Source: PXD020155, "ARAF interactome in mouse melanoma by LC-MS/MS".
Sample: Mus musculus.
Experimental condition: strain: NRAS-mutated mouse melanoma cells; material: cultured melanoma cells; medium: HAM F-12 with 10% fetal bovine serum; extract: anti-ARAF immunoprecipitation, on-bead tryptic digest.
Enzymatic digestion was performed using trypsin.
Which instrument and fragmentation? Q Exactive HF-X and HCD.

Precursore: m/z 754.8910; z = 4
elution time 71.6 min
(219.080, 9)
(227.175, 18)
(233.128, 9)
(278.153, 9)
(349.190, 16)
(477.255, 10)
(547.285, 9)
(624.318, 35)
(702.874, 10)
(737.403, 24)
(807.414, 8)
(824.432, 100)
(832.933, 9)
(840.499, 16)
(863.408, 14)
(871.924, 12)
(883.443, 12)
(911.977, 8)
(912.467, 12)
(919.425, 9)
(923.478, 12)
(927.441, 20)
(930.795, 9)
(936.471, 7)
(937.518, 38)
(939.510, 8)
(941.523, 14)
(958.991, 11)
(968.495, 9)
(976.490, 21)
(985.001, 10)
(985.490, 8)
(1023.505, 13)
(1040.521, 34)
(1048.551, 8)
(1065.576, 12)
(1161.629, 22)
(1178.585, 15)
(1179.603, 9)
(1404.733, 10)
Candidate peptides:
- LLSAERAVTGYKDPYTGEQISLFQAMK (prob. 99%)
Mods: none
Formula: C135H214N34O42S
Explained intensity: 67%
Bonds covered: 15 of 26
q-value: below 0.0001
Source protein: Plectin (Plec, Q9QXS1)
Peak annotations: 278.15: y2 | 349.19: y3 | 477.26: y4 | 624.32: y5 | 737.40: y6 | 824.43: y7 | 937.52: y8 | 1065.58: y9 | 930.80: y25^3+ | 968.50: y26^3+ | 227.18: b2 | 840.50: b8 | 1161.63: b11 | 1404.73: b13 | 702.87: b13^2+ | 832.93: b15^2+ | 911.98: b17^2+ | 976.49: b18^2+ | 1040.52: b19^2+ | 807.41: y7-NH3 | 1048.55: y9-NH3